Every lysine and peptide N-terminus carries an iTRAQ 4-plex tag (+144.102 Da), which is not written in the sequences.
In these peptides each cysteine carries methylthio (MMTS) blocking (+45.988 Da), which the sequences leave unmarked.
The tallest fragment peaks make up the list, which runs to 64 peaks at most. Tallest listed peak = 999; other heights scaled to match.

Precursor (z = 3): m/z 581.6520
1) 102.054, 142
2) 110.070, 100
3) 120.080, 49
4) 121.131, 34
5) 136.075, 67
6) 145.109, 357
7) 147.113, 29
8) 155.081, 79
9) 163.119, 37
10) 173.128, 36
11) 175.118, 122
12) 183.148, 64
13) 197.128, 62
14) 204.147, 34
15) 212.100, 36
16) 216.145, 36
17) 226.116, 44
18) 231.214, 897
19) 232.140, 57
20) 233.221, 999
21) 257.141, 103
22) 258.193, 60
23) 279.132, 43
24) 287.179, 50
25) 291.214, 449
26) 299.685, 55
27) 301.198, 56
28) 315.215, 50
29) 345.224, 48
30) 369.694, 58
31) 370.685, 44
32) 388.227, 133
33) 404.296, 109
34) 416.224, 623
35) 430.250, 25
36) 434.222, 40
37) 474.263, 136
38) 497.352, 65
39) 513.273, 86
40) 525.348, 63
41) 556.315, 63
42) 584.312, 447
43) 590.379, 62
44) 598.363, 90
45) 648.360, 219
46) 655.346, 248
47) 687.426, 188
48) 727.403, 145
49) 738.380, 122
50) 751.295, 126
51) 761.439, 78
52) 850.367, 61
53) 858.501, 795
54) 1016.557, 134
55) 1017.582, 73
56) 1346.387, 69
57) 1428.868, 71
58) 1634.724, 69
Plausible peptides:
* AAEPAATEPLKDEL	almost certain, 99%
Calculated mass: 1741.9342 Da
Bonds covered: 9 of 13
Order not shown by the fragments: T7-E8, K11-L14
Peaks accounted for: 648.360 y4, 761.439 y5 +L, 858.501 y6 +P, 216.145 b1 +A, 287.179 b2 +A, 416.224 b3 +E, 513.273 b4 +P, 584.312 b5 +A, 655.346 b6 +A, 738.380 b7-H2O, 388.227 a3, 556.315 a5, 598.363 internal-PLKD, 727.403 internal-PLKDE, 102.054 immonium E, 145.109 cleaved tag

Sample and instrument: The study's record names Triticum aestivum and Triticum turgidum subsp. durum. Amylase/trypsin inhibitors (ATIs) were silenced in common wheat (Bobwhite, by RNAi) and durum wheat (Svevo, by CRISPR-Cas9 editing), and controls and silenced lines were compared by several LC-MS/MS quantitation approaches. In this iTRAQ dataset each durum or common wheat repetition combined the control cultivar (two channels) and one silenced line (two channels) in a 4-plex, fractionated into 12 high-pH fractions. Experimental condition: material: wholemeal flour (grain); extract: total extractable protein (50% 1-propanol, Tris-HCl, DTT), tryptic peptides; itraq mix: control cultivar (114, 116) and ATI-silenced line (115, 117). The sample was digested using trypsin. MS/MS acquired on Q Exactive HF.